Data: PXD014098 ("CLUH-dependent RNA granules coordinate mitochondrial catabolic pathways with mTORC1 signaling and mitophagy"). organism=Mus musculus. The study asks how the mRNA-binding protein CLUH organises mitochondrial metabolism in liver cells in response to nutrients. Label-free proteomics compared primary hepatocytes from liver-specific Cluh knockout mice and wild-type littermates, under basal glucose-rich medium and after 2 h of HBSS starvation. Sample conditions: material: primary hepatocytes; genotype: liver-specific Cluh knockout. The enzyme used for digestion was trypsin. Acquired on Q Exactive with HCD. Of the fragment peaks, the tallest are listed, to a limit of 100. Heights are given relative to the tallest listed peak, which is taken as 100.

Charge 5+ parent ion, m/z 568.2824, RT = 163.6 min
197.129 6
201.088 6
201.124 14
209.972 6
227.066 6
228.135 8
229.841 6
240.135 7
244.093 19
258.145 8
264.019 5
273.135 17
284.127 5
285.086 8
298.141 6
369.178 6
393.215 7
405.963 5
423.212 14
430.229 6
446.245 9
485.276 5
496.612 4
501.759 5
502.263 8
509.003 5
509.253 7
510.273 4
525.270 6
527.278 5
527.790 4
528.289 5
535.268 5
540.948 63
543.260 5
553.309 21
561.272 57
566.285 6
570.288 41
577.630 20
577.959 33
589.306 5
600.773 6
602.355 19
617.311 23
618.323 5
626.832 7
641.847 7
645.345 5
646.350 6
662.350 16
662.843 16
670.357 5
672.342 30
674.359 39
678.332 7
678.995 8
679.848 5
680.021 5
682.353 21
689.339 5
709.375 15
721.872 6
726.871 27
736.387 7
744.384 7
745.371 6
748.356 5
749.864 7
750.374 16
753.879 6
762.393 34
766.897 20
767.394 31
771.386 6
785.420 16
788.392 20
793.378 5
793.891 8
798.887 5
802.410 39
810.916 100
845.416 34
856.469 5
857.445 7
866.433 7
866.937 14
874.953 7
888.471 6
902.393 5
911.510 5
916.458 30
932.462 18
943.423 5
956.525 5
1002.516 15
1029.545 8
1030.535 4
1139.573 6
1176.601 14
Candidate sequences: {"KETAMINWDQPAEAIHNWIRGNDK": "99%"}
PTMs: none | Chemical formula: C124H189N37O38S | Calculated monoisotopic mass: 2836.3715 Da | Error: +1.5 ppm | Explained intensity: 49% | Cleavages seen: 17 of 23 | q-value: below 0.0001 | Protein's organism: Mus musculus | Neutral mass: 2836.376 Da | Order taken from the database: K1-E2, T3-A4, W18-I19, G21-K24
What each peak is:
mz,ion
589.31,y5
888.47,y7
1002.52,y8
501.76,y8 2+
1139.57,y9
570.29,y9 2+
626.83,y10 2+
662.35,y11 2+
726.87,y12 2+
762.39,y13 2+
810.92,y14 2+
540.95,y14 3+
874.95,y15 2+
932.46,y16 2+
258.15,b2
430.23,b4
561.27,b5
674.36,b6
788.39,b7
793.38,b14 2+
750.37,b19 3+
802.41,b20 3+
618.32,y10-NH3 2+
753.88,y13-NH3 2+
866.43,y15-NH3 2+
240.14,b2-H2O
543.26,b5-H2O
600.77,b10-NH3 2+
201.09,internal AE
228.14,internal IN
244.09,internal DQ
298.14,internal PAE
369.18,internal PAEA
866.94,y15-NH3 2+ 13C
Probable second peptide in the scan: TPVGFIGLGNMGNPMAK/3 at m/z 568.63, with y4 446.25, b5 502.26, y6 617.31, b10 956.53